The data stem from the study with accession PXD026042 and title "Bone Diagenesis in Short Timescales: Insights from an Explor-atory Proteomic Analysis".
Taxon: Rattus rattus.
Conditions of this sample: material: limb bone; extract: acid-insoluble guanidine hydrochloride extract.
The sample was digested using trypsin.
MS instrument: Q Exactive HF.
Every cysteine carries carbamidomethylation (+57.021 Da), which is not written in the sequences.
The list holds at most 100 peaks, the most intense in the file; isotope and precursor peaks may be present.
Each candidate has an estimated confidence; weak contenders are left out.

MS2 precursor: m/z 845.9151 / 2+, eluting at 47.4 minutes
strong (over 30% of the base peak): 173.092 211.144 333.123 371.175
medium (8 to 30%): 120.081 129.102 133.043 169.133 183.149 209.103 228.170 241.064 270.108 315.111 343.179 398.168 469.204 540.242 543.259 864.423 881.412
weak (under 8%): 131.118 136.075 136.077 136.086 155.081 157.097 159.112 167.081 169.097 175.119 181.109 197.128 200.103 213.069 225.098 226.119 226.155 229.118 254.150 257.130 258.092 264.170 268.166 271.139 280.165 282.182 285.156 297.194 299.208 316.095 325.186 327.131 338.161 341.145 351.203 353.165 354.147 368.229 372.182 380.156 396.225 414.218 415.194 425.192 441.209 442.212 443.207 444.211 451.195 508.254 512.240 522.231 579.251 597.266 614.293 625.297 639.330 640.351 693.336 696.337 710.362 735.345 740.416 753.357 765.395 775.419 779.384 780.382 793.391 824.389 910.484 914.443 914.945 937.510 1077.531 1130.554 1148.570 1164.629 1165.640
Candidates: {"VGQPGDAGAAGPVAPLCPG": "confident, 99%"}
Modified residues: only the fixed ones | Formula: C72H115N21O24S | Matched intensity: 50% | Backbone bonds with an ion: 10 of 18 | Measured neutral mass: 1689.816 Da
Fragment ions: {"129.102": "a2", "133.043": "Imm-C(cam)", "155.081": "y2-H2O", "157.097": "b2", "173.092": "y2", "200.103": "internal-AGA", "226.119": "internal-AGP", "254.150": "internal-GPV", "268.166": "internal-PVA", "270.108": "internal-PGD", "271.139": "internal-AGAA", "282.182": "internal-APL", "285.156": "b3", "315.111": "y3-H2O", "325.186": "internal-AGPV", "333.123": "y3", "341.145": "internal-PGDA", "371.175": "internal-PLC", "398.168": "internal-QPGD", "442.212": "internal-APLC", "469.204": "internal-PGDAGA", "543.259": "y5", "614.293": "y6", "625.297": "b7", "735.345": "b9-H2O", "753.357": "b9", "824.389": "b10", "881.412": "b11", "1077.531": "b13", "1130.554": "b14-H2O", "1148.570": "b14"}